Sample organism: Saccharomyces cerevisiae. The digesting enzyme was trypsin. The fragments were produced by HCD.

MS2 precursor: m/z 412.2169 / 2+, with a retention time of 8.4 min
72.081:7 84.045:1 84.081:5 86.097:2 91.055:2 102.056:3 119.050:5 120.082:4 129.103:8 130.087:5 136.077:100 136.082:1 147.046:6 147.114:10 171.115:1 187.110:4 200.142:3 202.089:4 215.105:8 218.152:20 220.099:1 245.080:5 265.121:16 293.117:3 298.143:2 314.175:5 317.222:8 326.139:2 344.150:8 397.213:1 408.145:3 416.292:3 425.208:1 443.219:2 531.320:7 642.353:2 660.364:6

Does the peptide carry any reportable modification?
None.

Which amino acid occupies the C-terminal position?
K, that is, lysine.

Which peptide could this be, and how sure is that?
YEDVVAK - secure

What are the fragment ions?
72.081  imm V
84.045  imm E-H2O
84.081  imm K-NH3
102.056  imm E
129.103  y1-H2O
130.087  y1-NH3
136.077  imm Y
147.114  y1
171.115  int VA
187.110  int DV-CO
200.142  y2-H2O
215.105  int DV
218.152  y2
245.080  int ED
265.121  a2
293.117  b2
314.175  int DVV
317.222  y3
326.139  int EDV-H2O
344.150  int EDV
408.145  b3
416.292  y4
443.219  int EDVV
531.320  y5
642.353  y6-H2O
660.364  y6

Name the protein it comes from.
Large ribosomal subunit protein uL13A (RPL16A, P26784), residues 149 to 155 (shared; other genes: 1).